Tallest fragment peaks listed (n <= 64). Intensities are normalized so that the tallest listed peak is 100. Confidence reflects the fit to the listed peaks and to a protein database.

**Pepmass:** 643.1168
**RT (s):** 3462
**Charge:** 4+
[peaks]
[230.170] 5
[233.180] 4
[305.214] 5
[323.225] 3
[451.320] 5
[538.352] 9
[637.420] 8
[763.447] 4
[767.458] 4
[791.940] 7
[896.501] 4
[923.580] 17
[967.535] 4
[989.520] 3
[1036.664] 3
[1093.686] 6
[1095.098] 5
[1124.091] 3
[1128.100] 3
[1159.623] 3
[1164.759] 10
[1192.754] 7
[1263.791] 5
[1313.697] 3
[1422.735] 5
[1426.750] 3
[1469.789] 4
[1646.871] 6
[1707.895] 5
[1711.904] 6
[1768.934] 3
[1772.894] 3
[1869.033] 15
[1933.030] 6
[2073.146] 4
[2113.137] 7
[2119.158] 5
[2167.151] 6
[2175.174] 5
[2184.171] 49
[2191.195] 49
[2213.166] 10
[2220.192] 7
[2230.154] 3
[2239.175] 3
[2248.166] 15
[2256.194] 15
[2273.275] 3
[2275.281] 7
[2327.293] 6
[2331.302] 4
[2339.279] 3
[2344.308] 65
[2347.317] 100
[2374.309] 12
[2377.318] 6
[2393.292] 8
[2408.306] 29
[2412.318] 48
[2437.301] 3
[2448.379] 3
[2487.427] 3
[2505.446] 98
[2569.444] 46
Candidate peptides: {"(tmtpro)-K(tmtpro)ADIGVAM(ox)GIAGSDVSK(tmtpro) and a sodium ion in place of a proton (+21.982 Da), position not fixed by the fragments": "40%"}
Measured neutral mass: 2568.438 Da
Fragment matches:
305.214 → tag ion
451.320 → y1
538.352 → y2
637.420 → y3
923.580 → b3
989.520 → y7
1036.664 → b4
1093.686 → b5
1159.623 → y9
1164.759 → a6
1192.754 → b6
1263.791 → b7
1313.697 → y11-CH4SO
1469.789 → y13-CH4SO
1646.871 → y14
1768.934 → y16-CH4SO
1869.033 → b14-CH4SO
1933.030 → b14
2569.444 → p

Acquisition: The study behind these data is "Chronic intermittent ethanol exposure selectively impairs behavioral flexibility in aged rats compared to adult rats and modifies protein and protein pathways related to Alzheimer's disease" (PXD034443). Material from Rattus norvegicus was analysed. Conditions of this sample: material: hippocampus; time: aged (70 weeks old at start); tmt mix: ethanol gavage and water gavage rats; fraction: 8. Cleavage enzyme: trypsin. MS/MS acquired on Q Exactive HF.